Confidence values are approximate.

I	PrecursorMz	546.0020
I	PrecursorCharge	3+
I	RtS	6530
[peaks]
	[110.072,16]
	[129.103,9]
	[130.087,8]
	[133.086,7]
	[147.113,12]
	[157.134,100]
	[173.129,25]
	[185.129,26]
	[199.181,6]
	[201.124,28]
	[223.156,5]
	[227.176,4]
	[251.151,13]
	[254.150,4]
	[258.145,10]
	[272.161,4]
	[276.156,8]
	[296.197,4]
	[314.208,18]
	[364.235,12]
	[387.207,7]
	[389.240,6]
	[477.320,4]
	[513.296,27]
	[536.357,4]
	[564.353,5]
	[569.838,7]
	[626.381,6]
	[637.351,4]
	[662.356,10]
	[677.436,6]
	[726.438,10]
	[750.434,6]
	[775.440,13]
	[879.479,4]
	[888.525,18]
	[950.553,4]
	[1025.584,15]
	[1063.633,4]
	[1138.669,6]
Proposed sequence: ALSIILHLIC(cam)LLEK (confidence 99%)
Elemental formula: C76H134N18O19S
Explained intensity: 91%
Bond coverage: 11 of 13
Protein's organism: Homo sapiens
Neutral mass: 1634.984 Da
Order not shown by the fragments: A1-L2, C10-L11
Labelled peaks:
a2	157.134
int LS	201.124
y8(2+)	513.296
b2	185.129
int LS-CO	173.129
int LSI	314.208
y7	888.525
Imm-H	110.072
y8	1025.584
int LH	251.151
y6	775.440
int ILH	364.235
y1	147.113
y2-H2O	258.145
y12(2+)	726.438
y5	662.356
y1-H2O	129.103
y2	276.156
y1-NH3	130.087
int LIC(cam)	387.207
y9(2+)	569.838
y9	1138.669
int II-CO	199.181
y10(2+)	626.381
y3	389.240
int LH-CO	223.156
int II	227.176
b3-H2O	254.150
int LSI-H2O	296.197
b3	272.161
int IILH	477.320

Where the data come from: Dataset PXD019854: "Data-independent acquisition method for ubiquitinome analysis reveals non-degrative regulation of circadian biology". The sample under study is from Homo sapiens. The sample: strain: U2OS; material: cells; treatment: MG132 (proteasome inhibitor); dose: 10 µM; time: 4 h; medium: DMEM with 10% fetal bovine serum; extract: diGly (K-ε-GG) antibody enrichment; fraction: pool P1. The digest was prepared with trypsin. The fragmentation method was HCD, and the measurements were made on Q Exactive.